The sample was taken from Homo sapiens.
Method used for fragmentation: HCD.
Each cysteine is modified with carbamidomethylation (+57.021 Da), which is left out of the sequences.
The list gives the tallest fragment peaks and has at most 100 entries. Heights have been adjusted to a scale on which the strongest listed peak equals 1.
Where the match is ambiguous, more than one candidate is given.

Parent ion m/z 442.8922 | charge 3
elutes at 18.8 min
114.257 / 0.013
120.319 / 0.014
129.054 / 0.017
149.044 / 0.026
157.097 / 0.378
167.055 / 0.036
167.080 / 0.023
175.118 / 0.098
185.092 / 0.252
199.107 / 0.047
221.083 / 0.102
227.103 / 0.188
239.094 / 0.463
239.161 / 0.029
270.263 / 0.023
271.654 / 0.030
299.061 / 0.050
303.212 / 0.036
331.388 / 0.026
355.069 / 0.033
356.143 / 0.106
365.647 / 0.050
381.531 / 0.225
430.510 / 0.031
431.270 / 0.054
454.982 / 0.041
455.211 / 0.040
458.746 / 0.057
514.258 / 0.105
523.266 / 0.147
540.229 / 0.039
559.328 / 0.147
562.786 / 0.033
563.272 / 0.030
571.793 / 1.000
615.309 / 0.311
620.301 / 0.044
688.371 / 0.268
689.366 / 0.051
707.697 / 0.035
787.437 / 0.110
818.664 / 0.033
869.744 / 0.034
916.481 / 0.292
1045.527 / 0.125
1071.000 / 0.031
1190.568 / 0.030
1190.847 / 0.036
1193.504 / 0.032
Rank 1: PSPEEVEQQKR
P(correct): 0.99
PTMs: none
Formula: C55H91N17O21
Precursor error: -2.1 ppm
Explained intensity: 76%
Source protein: Vasodilator-stimulated phosphoprotein (VASP, P50552)
Protein positions: 133-143
Species: Homo sapiens
Peak annotations:
ion	m/z
a2+	157.097
b2-H2O+	167.080
y1+	175.118
b2+	185.092
int(PE-CO)	199.107
int(PE)	227.103
y4-NH3++	271.654
y2+	303.212
int(PEE)	356.143
y9+++	381.531
y3+	431.270
int(PEEV)	455.211
y7++	458.746
y8-H2O++	514.258
y8++	523.266
b5+	540.229
y4+	559.328
y9-H2O++	562.786
y9++	571.793
y10++	615.309
y5+	688.371
y6+	787.437
y7+	916.481
y8+	1045.527